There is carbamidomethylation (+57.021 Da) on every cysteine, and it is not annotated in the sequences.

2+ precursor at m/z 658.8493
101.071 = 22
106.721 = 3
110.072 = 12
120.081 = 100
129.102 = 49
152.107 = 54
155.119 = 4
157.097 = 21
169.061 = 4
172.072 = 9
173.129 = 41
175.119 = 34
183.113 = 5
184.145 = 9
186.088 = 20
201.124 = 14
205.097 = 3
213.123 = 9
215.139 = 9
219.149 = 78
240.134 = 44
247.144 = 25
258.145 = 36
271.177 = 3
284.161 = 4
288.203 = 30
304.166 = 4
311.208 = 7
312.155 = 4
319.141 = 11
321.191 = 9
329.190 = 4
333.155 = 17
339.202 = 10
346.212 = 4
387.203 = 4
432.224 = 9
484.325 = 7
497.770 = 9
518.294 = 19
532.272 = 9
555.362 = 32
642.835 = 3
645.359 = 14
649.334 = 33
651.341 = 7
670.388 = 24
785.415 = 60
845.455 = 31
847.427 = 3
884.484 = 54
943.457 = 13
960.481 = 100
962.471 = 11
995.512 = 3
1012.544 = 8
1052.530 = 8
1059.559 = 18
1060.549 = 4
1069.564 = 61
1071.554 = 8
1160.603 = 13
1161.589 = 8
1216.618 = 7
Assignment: GVTVDK[Crotonyl]MTELR
Certainty: 99%
Modifications: crotonylation on K6; Monoisotopic mass: 1315.6806 Da; Matched intensity: 36%; Cleavages seen: 8 of 10; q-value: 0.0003; Observed mass: 1315.684 Da; Order not shown by the fragments: G1-V2, T8-E9
Fragment assignments:
| m/z | ion |
|---|---|
| 129.102 | a2 |
| 157.097 | b2 |
| 175.119 | y1 |
| 240.134 | b3-H2O |
| 258.145 | b3 |
| 271.177 | y2-NH3 |
| 288.203 | y2 |
| 339.202 | b4-H2O |
| 518.294 | y4 |
| 649.334 | y5 |
| 651.341 | b6-NH3 |
| 845.455 | y6 |
| 943.457 | y7-NH3 |
| 960.481 | y7 |
| 1059.559 | y8 |
| 1160.603 | y9 |

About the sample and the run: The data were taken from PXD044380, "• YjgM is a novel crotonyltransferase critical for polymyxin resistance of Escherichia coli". Derived from Escherichia coli. The digestion used trypsin. Acquisition: HCD on Q Exactive.